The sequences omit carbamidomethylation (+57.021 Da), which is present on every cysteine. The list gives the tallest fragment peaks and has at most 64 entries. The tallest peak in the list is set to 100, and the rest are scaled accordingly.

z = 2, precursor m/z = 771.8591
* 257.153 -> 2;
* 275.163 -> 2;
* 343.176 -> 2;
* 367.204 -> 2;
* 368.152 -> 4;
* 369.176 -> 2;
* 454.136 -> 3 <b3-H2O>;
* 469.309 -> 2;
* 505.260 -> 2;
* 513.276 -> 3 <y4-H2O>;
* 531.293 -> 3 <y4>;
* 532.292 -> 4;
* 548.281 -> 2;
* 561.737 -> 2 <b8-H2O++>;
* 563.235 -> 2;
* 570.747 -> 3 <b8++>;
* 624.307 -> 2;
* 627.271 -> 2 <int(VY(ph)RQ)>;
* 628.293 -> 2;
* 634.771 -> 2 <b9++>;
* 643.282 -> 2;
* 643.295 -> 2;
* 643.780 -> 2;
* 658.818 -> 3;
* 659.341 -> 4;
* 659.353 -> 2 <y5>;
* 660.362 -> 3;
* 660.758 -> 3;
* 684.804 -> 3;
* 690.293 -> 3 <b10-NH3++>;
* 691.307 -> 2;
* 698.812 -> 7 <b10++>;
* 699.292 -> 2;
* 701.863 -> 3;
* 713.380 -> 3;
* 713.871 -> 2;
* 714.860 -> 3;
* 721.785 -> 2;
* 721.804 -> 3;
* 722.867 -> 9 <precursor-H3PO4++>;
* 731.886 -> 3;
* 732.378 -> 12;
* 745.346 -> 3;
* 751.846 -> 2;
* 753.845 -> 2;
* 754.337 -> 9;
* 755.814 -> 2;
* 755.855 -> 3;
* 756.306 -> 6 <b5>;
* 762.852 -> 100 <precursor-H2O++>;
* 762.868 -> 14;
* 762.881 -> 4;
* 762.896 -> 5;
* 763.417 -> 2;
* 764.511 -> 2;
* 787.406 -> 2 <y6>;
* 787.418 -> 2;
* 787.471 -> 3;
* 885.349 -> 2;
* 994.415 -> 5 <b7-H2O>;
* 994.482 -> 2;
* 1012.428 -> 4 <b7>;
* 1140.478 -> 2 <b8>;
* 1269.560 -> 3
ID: EVY(ph)RQQQQQQK 0.99
Modifications: phosphorylation on Y3
Elemental formula: C61H100N21O24P
Calculated monoisotopic mass: 1541.6988 Da
Intensity explained: 51%
Cleavages seen: 6 of 10
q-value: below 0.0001
Organism: Homo sapiens
Neutral mass: 1541.704 Da
Stretches of unproven order: E1-Q5

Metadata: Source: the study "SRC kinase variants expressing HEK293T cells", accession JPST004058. Species of origin: Homo sapiens. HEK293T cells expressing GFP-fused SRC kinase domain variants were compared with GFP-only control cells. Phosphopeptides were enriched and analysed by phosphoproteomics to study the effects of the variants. Sample details: strain: HEK293T; material: cell lysate; extract: TiO2 phosphopeptide enrichment. The protease used was trypsin.